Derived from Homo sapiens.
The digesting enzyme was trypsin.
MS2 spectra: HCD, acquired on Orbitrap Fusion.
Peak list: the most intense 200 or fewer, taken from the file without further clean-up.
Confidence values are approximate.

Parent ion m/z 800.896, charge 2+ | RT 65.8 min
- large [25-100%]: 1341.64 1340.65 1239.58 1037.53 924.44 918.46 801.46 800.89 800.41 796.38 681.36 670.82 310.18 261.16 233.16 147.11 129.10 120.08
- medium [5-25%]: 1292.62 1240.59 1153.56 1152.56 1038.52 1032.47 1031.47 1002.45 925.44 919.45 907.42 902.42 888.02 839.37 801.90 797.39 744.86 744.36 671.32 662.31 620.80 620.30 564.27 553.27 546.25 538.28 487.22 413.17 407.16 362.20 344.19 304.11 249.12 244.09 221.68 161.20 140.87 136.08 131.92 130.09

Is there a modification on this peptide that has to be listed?
None.

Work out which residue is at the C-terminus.
Lysine [K].

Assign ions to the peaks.
y1 = 147.11, y2 = 310.18, y4 = 553.27, y5 = 681.36, y6 = 796.38, y7 = 924.44, y8 = 1037.53, y9 = 1152.56, y10 = 1239.58, y10++ = 620.30, y11 = 1340.65, y11++ = 670.82, y12++ = 744.36, b2 = 261.16, b3 = 362.20, b5 = 564.27, y1-H2O = 129.10, y1-NH3 = 130.09, y7-NH3 = 907.42, y11-NH3++ = 662.31, b3-H2O = 344.19, b5-H2O = 546.25, b8-H2O = 902.42, a2 = 233.16, internal-QD = 244.09, internal-FT = 249.12, internal-TSD = 304.11, internal-NEY = 407.16, internal-DKNE = 487.22, imm F = 120.08, imm Y = 136.08, y10++ 13C = 620.80, y11++ 13C = 671.32, y12++ 13C = 744.86, y6 13C = 797.39, y9 13C = 1153.56, y10 13C = 1240.59, y11 13C = 1341.64

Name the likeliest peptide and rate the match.
LFTSDLQDKNEYK [firm]

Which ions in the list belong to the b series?
b2, b3 and b5.